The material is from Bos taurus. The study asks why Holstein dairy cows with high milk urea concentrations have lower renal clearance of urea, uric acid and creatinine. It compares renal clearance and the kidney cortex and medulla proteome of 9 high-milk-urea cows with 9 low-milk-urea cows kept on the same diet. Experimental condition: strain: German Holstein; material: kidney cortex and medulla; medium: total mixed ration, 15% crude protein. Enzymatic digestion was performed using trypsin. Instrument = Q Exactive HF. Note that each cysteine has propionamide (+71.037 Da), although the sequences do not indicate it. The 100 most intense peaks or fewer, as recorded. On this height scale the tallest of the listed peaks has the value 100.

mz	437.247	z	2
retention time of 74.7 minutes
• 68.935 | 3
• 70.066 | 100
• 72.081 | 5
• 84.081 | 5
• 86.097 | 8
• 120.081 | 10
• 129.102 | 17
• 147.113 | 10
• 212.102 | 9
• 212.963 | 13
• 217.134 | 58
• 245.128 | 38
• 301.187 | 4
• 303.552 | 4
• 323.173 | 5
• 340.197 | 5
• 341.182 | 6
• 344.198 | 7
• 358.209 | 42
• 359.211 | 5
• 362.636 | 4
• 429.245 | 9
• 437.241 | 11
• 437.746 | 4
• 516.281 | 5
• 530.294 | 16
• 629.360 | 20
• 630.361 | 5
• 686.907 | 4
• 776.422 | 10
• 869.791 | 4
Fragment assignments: y1 +K 147.113 | y3 +PN 358.209 | y4 +A 429.245 | y5 +T 530.294 | y6 +V 629.360 | b2 +PF 245.128 | b3 +V 344.198 | b5 +TA 516.281 | y1-18 129.102 | y3-18 340.197 | y3-17 341.182 | a2 217.134 | parent^2 437.241 | int(PN) 212.102 | P immonium 70.066 | V immonium 72.081 | K-17 immonium 84.081 | F immonium 120.081 | y3 M+1 359.211 | parent^2 M+1 437.746 | y6 M+1 630.361
Shortlist: {"PFVTAPNK": 0.99}
PTMs: none
Chemical formula: C41H64N10O11
Calculated monoisotopic mass: 872.4756 Da
Intensity explained: 87%
Cleavages seen: 5 of 7
Source protein: Fumarate hydratase, mitochondrial (FH, Q148D3)
Protein positions: 304-311
Taxon: Bos taurus
Observed mass: 872.479 Da
Cleavage: one end was not made by the enzyme
Order not shown by the fragments: P1-F2, P6-N7